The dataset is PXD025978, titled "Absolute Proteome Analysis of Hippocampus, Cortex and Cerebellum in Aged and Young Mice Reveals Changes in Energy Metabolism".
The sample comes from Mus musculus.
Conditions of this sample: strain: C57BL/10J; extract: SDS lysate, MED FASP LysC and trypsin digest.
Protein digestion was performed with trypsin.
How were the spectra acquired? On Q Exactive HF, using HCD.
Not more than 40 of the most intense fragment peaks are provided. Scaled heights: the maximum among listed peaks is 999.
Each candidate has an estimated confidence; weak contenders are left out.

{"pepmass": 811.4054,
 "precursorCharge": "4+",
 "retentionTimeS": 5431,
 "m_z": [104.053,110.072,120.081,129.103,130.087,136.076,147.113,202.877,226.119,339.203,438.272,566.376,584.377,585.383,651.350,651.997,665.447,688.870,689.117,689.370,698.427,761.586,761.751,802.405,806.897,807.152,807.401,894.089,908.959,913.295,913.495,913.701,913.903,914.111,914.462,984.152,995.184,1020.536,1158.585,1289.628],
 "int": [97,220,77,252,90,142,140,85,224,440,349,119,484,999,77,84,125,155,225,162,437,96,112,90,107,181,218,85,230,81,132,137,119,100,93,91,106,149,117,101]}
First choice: MEEIGRISIEMHGTLEDQLSHLRQYEK (prob. 0.60)
Identified fragments: {"y_1-H2O": 129.103, "y_15++": 908.959, "immonium H": 110.072, "precursor-NH3++++ isotope": 807.401, "precursor-NH3++++": 807.152, "immonium Y": 136.076, "y_1": 147.113, "b_10": 1158.585, "precursor-H2O++++": 806.897, "b_11": 1289.628, "immonium M": 104.053, "y_1-NH3": 130.087, "y_16+++": 651.997, "y_10++": 651.350}